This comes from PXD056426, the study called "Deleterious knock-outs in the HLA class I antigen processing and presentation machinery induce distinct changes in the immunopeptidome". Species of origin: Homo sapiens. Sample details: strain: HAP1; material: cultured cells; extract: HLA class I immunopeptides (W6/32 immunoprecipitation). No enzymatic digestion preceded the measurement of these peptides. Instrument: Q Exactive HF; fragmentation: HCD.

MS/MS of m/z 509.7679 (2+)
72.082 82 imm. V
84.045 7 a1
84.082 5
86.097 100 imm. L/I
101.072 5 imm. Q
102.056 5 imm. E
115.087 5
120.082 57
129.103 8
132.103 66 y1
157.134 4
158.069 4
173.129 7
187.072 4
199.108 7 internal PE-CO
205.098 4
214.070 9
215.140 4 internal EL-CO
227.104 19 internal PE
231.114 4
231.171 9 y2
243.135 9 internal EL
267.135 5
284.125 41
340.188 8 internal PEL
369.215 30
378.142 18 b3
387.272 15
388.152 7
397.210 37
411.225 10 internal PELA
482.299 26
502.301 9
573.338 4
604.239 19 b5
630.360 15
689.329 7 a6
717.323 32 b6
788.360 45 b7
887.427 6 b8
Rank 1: [Gln->pyro-Glu]-QEHPELAVL
Posterior probability: 99%
Also possible: none
Elemental formula: C46H71N11O15
Bond coverage: 5 of 8
Protein: Bifunctional arginine demethylase and lysyl-hydroxylase JMJD6 (JMJD6, Q6NYC1)
Residues: 318-326
Taxon: Homo sapiens
Measured neutral mass: 1017.521 Da
Order taken from the database: Q1-H3, P4-E5